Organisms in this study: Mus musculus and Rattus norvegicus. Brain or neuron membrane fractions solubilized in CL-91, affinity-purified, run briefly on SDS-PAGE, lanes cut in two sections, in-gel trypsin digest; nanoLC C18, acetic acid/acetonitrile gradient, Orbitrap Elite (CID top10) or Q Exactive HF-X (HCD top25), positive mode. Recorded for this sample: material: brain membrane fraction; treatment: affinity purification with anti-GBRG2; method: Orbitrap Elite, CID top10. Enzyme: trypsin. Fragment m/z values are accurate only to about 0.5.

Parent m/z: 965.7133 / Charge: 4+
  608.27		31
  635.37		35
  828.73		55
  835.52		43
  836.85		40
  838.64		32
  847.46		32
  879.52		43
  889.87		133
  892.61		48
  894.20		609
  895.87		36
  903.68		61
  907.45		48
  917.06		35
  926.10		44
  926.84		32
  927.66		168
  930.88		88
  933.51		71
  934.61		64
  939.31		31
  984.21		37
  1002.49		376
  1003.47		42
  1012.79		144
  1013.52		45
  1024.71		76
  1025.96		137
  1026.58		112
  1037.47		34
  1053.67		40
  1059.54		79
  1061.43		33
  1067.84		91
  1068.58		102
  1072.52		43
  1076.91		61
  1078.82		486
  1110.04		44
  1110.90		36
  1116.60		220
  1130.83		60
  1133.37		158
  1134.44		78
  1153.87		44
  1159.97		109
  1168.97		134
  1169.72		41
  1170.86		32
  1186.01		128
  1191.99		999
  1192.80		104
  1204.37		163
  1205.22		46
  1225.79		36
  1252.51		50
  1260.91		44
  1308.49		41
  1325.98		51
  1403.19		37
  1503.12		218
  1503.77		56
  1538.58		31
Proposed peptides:
#1 GTGAPELGTAPEEELAALQ[+0.9840]LGPTHHEC[+57.0215]EAGPPHDTLR (0.30)
#2 GTGAPELGTAPEEELAALQLGPTHHEC[+57.0215]EAGPPHDTLR via the M+1 peak (0.25)
The 1 Da shift has two readings: isotope or deamidation.
Fragment assignments for the first candidate:
- b7-H2O+, 608.27
- y7+, 835.52
- y8+, 892.61
- y16++, 927.66
- y27+++, 1002.49
- y18++, 1012.79
- y28+++, 1026.58
- y19++, 1076.91
- y30+++, 1078.82
- y31+++, 1116.60
- y20++, 1133.37
- y32+++ or y21-H2O++, 1159.97
- y21++, 1168.97
- y33+++ or b35+++, 1191.99
- y22++, 1204.37
- y27++, 1503.12